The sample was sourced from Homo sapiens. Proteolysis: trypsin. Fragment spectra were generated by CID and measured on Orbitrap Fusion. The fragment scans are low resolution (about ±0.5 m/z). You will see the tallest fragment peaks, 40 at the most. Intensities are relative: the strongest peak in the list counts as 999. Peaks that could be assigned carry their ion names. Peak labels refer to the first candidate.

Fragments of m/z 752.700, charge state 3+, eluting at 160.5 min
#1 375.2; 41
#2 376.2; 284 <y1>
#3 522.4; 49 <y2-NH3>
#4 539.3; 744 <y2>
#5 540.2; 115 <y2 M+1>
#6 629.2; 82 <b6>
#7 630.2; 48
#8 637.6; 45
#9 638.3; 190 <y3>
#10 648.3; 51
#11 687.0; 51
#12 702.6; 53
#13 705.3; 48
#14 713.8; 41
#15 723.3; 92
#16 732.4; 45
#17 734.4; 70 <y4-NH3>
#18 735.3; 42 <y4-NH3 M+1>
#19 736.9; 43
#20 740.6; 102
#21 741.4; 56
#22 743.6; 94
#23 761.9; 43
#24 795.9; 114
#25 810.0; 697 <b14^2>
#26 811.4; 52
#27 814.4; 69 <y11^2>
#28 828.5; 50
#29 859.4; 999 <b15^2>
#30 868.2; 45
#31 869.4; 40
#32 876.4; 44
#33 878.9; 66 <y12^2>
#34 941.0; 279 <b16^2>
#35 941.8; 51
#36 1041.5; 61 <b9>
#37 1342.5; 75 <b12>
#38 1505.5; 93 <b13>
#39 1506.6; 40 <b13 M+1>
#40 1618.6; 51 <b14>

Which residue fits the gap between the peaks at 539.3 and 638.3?
Difference 99.0, in line with valine (V) (residue mass 99.1).

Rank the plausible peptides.
  EGAEIEPWEDADYLVYK[TMT6plex]: confident, 99%

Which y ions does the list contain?
y1, y2, y3, y11 and y12.

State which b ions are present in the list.
b6, b9, b12, b13, b14, b15 and b16.

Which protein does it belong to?
USP6 N-terminal-like protein (USP6NL, Q92738), residues 27 to 43.